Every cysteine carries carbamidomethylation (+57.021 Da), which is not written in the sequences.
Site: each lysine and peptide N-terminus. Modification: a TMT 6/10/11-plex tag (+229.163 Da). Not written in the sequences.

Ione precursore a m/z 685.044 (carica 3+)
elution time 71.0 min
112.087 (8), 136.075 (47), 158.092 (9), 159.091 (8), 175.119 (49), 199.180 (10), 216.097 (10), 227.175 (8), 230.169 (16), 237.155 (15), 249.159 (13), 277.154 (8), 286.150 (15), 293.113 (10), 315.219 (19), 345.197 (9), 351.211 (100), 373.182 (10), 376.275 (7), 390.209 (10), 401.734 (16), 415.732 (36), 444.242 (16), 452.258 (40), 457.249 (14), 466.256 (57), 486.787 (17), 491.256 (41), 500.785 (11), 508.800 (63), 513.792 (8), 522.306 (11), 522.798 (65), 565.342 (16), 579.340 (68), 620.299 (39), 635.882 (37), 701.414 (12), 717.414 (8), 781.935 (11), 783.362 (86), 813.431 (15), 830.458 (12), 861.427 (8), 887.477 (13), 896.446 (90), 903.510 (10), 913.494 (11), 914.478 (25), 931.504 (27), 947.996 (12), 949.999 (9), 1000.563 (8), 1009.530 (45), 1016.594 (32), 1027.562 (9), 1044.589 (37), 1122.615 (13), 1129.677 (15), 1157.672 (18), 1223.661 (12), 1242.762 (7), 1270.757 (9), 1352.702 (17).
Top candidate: SRLDETIILYETSQR
Certainty: high, 99%
Next best: none in contention
Mods: only the fixed ones | Molecular formula: C86[13C]4H150N23[15N]O30 | Matched intensity: 81% | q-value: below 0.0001
Peak identities: 112.087 imm R-NH3; 136.075 imm Y; 158.092 y1-NH3; 175.119 y1; 199.180 internal-II-CO; 216.097 internal-SQ; 227.175 internal-II; 230.169 intact tag; 237.155 b2(2+); 249.159 internal-LY-CO; 277.154 internal-LY; 286.150 y2-NH3; 293.113 internal-YE; 351.211 b4(2+); 373.182 y3-NH3; 390.209 y3; 415.732 b5(2+); 457.249 b6-H2O(2+); 466.256 b6(2+); 491.256 y4; 513.792 b7-H2O(2+); 522.798 b7(2+); 579.340 b8(2+); 620.299 y5; 635.882 b9(2+); 701.414 b4; 717.414 b10(2+); 781.935 b11(2+); 783.362 y6; 813.431 b5-NH3; 830.458 b5; 896.446 y7; 903.510 a6; 913.494 b6-H2O; 914.478 b6-NH3; 931.504 b6; 1009.530 y8; 1016.594 a7; 1027.562 b7-NH3; 1044.589 b7; 1122.615 y9; 1129.677 a8; 1157.672 b8; 1223.661 y10; 1242.762 a9; 1270.757 b9; 1352.702 y11

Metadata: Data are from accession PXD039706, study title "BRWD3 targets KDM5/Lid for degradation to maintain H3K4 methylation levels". The sample derives from Drosophila melanogaster. Proteolysis was carried out with trypsin. Which instrument and fragmentation? Orbitrap Fusion and HCD.